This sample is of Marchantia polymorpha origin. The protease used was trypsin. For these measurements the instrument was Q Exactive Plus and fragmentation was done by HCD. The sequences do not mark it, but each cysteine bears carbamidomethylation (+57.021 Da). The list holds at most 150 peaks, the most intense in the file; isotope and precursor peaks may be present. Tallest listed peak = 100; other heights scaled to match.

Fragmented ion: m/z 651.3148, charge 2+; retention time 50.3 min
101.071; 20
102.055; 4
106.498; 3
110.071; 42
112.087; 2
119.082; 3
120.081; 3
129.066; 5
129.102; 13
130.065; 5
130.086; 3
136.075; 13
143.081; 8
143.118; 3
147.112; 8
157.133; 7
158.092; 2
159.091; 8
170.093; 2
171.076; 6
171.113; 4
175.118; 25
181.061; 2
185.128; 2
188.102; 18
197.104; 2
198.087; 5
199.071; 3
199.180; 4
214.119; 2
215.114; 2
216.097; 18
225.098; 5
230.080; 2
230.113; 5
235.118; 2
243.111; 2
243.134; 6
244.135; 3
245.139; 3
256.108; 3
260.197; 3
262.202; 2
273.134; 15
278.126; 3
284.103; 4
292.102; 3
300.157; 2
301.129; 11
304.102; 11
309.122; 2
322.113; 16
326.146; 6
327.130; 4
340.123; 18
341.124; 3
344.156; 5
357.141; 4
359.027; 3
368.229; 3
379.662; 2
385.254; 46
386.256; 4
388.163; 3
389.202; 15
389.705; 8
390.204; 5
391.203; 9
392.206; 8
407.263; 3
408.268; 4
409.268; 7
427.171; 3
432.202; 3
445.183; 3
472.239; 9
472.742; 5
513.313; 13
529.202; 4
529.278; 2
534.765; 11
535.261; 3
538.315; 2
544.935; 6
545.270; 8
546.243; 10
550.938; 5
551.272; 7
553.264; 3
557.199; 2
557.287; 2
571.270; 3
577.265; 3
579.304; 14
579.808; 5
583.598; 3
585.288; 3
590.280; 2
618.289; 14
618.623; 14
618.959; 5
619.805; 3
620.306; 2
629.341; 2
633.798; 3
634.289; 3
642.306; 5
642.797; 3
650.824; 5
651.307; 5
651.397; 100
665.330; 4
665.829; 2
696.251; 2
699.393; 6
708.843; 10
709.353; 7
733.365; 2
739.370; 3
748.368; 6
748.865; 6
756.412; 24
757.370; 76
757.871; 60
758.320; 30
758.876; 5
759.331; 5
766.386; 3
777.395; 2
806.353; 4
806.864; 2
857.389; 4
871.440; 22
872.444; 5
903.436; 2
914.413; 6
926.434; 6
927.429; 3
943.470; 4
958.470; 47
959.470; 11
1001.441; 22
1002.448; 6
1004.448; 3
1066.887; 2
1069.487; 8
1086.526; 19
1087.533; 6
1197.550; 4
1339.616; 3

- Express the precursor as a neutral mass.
  First m/z − 1.00728, then × 2: 1300.615 Da.

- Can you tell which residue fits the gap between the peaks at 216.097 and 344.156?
  Gap: 128.059 | Match: glutamine (Q) | Residue mass: 128.059

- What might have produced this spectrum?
  NTQSN(deam)GWQPLR
Certainty: very high

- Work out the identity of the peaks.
  101.071 imm Q, 112.087 imm R-NH3, 158.092 y1-NH3+, 159.091 imm W, 175.118 y1+, 188.102 a2+, 198.087 b2-H2O+, 199.071 b2-NH3+, 216.097 b2+, 326.146 b3-H2O+, 327.130 b3-NH3+, 344.156 b3+, 368.229 y3-NH3+, 385.254 y3+, 386.256 y3+ isotope, 513.313 y4+, 534.765 y9-H2O++, 585.288 y10-H2O++, 642.306 parent-H2O++, 642.797 parent-NH3++, 699.393 y5+, 756.412 y6+, 871.440 y7+, 872.444 y7+ isotope, 958.470 y8+, 959.470 y8+ isotope, 1086.526 y9+, 1087.533 y9+ isotope

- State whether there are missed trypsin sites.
  No missed sites.